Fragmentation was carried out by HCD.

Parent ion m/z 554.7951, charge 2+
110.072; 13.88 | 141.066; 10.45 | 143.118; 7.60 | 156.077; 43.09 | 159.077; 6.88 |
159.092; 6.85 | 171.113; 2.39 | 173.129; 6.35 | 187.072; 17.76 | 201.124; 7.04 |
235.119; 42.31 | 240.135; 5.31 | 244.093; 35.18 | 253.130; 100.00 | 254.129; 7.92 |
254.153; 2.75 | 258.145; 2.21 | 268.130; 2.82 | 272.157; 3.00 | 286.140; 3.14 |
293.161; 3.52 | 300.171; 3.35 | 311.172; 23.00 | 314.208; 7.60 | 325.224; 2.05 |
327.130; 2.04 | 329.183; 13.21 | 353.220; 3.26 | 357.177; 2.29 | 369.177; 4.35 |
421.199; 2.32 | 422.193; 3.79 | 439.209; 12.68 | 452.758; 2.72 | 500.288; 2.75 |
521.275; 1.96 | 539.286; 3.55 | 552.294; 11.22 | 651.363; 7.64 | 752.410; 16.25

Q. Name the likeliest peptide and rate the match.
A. ADGLTVLWPH, probability 99%

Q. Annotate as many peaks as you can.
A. 110.072 (Imm-H) | 143.118 (internal GL-CO) | 156.077 (y1) | 159.077 (a2) | 159.092 (Imm-W) | 171.113 (internal GL) | 173.129 (internal TV-CO) | 187.072 (b2) | 201.124 (internal TV) | 235.119 (y2-H2O) | 244.093 (b3) | 253.130 (y2) | 286.140 (internal DGL) | 300.171 (internal LW) | 314.208 (internal LTV) | 329.183 (a4) | 357.177 (b4) | 421.199 (y3-H2O) | 439.209 (y3) | 452.758 (y8-H2O(2+)) | 500.288 (internal TVLW) | 539.286 (b6-H2O) | 552.294 (y4) | 651.363 (y5) | 752.410 (y6)

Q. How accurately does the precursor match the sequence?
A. From the calculated m/z, 554.7929, an error of +3.9 ppm follows.

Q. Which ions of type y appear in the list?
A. y1, y2, y3, y4, y5 and y6.